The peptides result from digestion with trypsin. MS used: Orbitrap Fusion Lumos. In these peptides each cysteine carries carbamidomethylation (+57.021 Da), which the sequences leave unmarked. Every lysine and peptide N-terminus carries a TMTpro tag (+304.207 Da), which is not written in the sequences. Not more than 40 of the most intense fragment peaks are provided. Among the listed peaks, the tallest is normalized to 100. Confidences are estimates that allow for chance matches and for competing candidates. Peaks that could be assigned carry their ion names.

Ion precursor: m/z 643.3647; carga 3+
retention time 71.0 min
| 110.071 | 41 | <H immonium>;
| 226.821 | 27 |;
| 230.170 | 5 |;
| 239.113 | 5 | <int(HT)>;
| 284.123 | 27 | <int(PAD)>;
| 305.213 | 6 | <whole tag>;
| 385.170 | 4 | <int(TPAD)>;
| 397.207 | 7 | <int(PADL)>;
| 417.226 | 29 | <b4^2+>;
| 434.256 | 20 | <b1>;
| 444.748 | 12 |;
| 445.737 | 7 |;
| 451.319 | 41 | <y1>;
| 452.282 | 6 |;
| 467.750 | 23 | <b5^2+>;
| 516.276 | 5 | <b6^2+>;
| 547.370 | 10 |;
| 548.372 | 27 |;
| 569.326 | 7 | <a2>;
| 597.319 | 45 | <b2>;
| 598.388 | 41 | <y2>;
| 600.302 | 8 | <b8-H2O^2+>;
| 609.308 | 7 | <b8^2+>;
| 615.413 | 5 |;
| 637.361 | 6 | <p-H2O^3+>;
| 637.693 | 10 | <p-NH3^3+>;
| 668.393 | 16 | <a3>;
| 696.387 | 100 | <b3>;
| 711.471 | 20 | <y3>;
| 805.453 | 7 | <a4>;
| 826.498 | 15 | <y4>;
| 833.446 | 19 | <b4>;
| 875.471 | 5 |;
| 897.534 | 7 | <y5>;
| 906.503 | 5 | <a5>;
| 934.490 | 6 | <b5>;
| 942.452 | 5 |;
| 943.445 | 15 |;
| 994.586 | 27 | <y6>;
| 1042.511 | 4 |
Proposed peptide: EYVHTPADLFK
Chance of being right: 0.99
Formula: C78[13C]14H140N16[15N]4O24; Precursor mass error: +1.2 ppm; Intensity explained: 81%; Bond coverage: 10 of 10